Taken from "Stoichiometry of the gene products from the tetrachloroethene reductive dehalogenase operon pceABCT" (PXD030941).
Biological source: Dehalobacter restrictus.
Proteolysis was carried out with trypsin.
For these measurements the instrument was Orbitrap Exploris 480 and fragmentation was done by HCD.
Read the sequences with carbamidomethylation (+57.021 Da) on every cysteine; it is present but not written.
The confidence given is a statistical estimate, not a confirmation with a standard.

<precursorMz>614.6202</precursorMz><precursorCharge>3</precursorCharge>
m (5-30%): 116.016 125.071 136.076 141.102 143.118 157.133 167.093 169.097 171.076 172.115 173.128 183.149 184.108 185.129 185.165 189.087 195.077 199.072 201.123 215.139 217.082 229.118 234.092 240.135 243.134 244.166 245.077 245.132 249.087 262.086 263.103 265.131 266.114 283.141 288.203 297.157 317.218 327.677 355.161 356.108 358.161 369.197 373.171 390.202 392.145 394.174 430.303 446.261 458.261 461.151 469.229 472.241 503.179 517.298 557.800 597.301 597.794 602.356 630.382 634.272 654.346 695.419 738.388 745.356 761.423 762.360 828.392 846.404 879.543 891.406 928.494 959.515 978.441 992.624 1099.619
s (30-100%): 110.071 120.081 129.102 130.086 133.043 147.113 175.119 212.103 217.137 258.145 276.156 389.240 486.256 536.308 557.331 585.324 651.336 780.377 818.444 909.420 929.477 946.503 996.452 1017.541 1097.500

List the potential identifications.
KEDIVCTSEEDFLEK (very strong)

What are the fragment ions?
y1	147.113
y2	276.156
y3	389.240
y4	536.308
y5	651.336
y6	780.377
y7	909.420
y8	996.452
y9	1097.500
b2	258.145
b3	373.171
b4	486.256
b5	585.324
b6	745.356
b7	846.404
y1-H2O	129.102
y1-NH3	130.086
y6-H2O	762.360
y7-H2O	891.406
y8-H2O	978.441
b2-H2O	240.135
b3-H2O	355.161
b4-NH3	469.229
b7-H2O	828.392
a4	458.261
a5	557.331
int(EDI)	358.161
int(FLE)	390.202
int(EDF)	392.145
int(SEED)	461.151
immonium F	120.081
immonium C(cam)	133.043

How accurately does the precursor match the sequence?
Since the calculated m/z is 614.6206, the error works out to -0.7 ppm.